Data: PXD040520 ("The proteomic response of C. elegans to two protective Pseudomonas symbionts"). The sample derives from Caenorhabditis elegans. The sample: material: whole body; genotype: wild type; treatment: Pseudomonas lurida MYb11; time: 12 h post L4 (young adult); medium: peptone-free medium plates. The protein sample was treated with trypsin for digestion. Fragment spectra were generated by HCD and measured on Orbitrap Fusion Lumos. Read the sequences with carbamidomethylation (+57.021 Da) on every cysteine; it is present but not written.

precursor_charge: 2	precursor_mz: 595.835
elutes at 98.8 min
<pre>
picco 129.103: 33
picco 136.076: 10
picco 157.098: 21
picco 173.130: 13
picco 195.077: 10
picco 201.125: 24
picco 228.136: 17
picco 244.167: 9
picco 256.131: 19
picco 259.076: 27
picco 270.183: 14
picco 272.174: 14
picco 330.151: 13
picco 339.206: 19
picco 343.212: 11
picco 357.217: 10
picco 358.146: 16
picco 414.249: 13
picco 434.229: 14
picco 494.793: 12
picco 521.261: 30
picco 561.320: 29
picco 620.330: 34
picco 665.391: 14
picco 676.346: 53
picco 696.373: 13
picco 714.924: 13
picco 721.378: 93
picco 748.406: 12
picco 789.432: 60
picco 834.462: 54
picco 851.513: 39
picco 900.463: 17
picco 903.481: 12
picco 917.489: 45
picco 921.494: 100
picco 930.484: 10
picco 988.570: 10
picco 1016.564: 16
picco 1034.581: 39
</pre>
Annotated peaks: 434.229 (y4) | 521.261 (y5) | 620.330 (y6) | 721.378 (y7) | 834.462 (y8) | 921.494 (y9) | 1034.581 (y10) | 157.098 (b2) | 270.183 (b3) | 357.217 (b4) | 903.481 (y9-H2O) | 1016.564 (y10-H2O) | 339.206 (b4-H2O) | 129.103 (a2) | 173.130 (LS-CO internal) | 201.125 (LS internal)
Peptide call: GVLSLTVSSAEK
Confidence: confident, 99%
Alternatives: none
PTMs: none | Theoretical neutral mass: 1189.6554 Da | Matched intensity: 52% | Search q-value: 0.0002 | Protein: FERM domain-containing protein (tln-1, G5EGK1) | Organism: Caenorhabditis elegans | Measured neutral mass: 1189.655 Da | Order not shown by the fragments: G1-V2, S9-K12